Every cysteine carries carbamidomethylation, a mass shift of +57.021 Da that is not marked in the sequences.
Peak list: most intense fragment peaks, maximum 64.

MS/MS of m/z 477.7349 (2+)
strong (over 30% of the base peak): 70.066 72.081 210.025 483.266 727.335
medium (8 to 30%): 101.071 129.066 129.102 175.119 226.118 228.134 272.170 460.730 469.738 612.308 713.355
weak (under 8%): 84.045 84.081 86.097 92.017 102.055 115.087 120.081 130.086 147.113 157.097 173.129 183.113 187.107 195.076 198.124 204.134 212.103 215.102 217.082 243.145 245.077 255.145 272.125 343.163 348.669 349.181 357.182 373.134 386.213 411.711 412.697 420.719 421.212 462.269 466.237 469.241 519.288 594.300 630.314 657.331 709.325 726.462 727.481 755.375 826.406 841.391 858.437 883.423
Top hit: AGVDEPNPR 99%
Modified residues: none | Elemental formula: C39H63N13O15 | Bond coverage: 8 of 8 | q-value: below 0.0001 | Precursor neutral mass: 953.455 Da | Residues whose order the peaks leave open: none
Peaks accounted for: 72.081 immonium V, 483.266 y4, 727.335 y6, 70.066 immonium P, 612.308 y5, 129.102 internal GV-CO, 101.071 a2, 129.066 b2, 272.170 y2, 175.119 y1, 228.134 b3, 215.102 internal VD, 245.077 internal DE, 594.300 y5-H2O, 157.097 internal GV, 272.125 internal GVD, 255.145 y2-NH3, 212.103 internal PN, 883.423 y8, 102.055 immonium E, 84.045 immonium E-H2O, 187.107 internal VD-CO, 343.163 b4, 386.213 y3, 826.406 y7, 709.325 y6-H2O, 217.082 internal DE-CO, 466.237 y4-NH3

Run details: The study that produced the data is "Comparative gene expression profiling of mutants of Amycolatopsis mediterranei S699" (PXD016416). Sample source (organism): Amycolatopsis mediterranei S699. The peptides come from proteins digested with trypsin. Mass spectrometer: Q Exactive.